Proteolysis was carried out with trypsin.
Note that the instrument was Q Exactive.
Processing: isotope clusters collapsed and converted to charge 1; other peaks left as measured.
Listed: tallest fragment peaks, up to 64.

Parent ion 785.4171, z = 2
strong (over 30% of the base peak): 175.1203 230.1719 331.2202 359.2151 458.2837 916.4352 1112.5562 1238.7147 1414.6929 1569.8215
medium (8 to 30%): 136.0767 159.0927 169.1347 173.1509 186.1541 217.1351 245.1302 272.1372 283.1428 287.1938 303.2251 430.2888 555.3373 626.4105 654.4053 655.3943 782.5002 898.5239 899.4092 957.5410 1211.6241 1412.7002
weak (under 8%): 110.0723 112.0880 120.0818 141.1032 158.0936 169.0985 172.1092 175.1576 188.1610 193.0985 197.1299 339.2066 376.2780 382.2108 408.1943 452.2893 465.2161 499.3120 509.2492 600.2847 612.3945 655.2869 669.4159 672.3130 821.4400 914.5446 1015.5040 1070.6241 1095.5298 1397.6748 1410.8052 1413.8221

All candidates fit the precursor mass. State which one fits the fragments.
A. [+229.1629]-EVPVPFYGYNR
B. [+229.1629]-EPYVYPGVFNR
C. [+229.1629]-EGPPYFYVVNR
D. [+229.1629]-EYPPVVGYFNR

Answer: A
How many b and y ions does each candidate match? 12 for A, 3 for B, 3 for C and 3 for D.

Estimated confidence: 99%
Fragment ions:
175.1203,y1
509.2492,y4
672.3130,y5
916.4352,y7
1015.5040,y8
1112.5562,y9
1211.6241,y10
359.2151,b1
458.2837,b2
555.3373,b3
654.4053,b4
898.5239,b6
158.0936,y1-NH3
272.1372,y2-NH3
655.2869,y5-NH3
899.4092,y7-NH3
1095.5298,y9-NH3
331.2202,a1
430.2888,a2
626.4105,a4
169.1347,internal VP-CO
197.1299,internal VP
217.1351,internal PF-CO
245.1302,internal PF
408.1943,internal PFY
465.2161,internal PFYG
112.0880,R-NH3 immonium
120.0818,F immonium
136.0767,Y immonium
230.1719,intact tag